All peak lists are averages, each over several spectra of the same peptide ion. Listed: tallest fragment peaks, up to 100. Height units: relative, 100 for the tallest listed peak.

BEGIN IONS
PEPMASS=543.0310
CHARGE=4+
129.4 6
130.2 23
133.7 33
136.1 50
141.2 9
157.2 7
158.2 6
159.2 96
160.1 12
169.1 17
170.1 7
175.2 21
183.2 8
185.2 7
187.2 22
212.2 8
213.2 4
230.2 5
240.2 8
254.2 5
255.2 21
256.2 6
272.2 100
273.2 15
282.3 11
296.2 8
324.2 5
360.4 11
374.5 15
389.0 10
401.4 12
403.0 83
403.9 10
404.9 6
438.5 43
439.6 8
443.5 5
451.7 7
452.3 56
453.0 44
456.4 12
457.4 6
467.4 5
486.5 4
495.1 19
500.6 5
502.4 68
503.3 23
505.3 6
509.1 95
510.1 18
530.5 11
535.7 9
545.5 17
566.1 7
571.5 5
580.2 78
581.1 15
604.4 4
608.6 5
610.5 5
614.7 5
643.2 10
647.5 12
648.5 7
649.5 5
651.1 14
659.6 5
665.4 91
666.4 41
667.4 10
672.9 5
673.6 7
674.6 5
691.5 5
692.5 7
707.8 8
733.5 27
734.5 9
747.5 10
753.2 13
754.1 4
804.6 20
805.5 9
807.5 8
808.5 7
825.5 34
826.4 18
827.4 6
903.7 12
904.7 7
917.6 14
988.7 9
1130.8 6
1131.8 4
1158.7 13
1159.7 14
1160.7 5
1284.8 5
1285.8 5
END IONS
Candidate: SVLRPGHGVLAAWC(+57.02)YTEPR (99%)
Modifications: carbamidomethylation on C14 | Molecular formula: C97H149N29O26S
Assignments: 175.2 is y1 +R, 272.2 is y2 +P, 401.4 is y3 +E, 502.4 is y4 +T, 665.4 is y5 +Y, 825.5 is y6 +C(+57.02), 187.2 is b2 +SV, 456.4 is b4 +LR, 610.5 is b6 +PG, 747.5 is b7 +H, 374.5 is b7++, 804.6 is b8 +G, 403.0 is b8++, 903.7 is b9 +V, 452.3 is b9++, 509.1 is b10++ +L, 1158.7 is b12 +AA, 580.2 is b12++, 672.9 is b13++ +W, 753.2 is b14++ +C(+57.02), 157.2 is y1-H2O, 254.2 is y2-H2O, 255.2 is y2-NH3, 647.5 is y5-H2O, 807.5 is y6-H2O, 169.1 is b2-H2O, 282.3 is b3-H2O, 438.5 is b4-H2O, 535.7 is b11-H2O++, 136.1 is immonium Y, 159.2 is immonium W, 439.6 is b4-H2O iso1, 503.3 is y4 iso1, 666.4 is y5 iso1, 805.5 is b8 iso1, 826.4 is y6 iso1, 904.7 is b9 iso1

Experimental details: Derived from Zea mays. Spectra were acquired by HCD fragmentation. The fragment scans are low resolution (about ±0.5 m/z).